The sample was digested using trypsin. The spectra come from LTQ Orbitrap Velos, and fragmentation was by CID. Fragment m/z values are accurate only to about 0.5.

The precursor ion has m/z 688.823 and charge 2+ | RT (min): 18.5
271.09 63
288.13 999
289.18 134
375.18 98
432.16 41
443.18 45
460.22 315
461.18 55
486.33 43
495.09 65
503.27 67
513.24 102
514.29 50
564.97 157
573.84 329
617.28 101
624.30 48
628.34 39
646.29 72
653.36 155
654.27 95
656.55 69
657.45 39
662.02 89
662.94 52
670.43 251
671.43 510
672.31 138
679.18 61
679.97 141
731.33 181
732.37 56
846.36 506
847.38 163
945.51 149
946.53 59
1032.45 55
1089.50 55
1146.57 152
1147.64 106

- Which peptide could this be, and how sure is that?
  TEGGSVDNNQTVR (confidence 0.99)

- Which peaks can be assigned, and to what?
    375.18 y3+
  503.27 y4+
  617.28 y5+
  731.33 y6+
  846.36 y7+
  945.51 y8+
  1032.45 y9+
  1089.50 y10+
  1146.57 y11+
  573.84 y11++
  288.13 b3+
  432.16 b5+
  646.29 b7+
  486.33 y4-NH3+
  564.97 y11-H2O++
  271.09 b3-NH3+
  513.24 b6-H2O+
  628.34 b7-H2O+
  679.97 p-H2O++
  847.38 y7+ iso1
  946.53 y8+ iso1
  1147.64 y11+ iso1

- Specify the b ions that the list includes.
  b3, b5 and b7.

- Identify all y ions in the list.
  y3, y4, y5, y6, y7, y8, y9, y10 and y11.

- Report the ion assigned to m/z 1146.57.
  The identity of the m/z 1146.57 peak is y11+: the last 11 residues (GGSVDNNQTVR), charge 1+.

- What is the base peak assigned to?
  mz=288.13; ion=b3+; description=the first 3 residues (TEG), charge 1+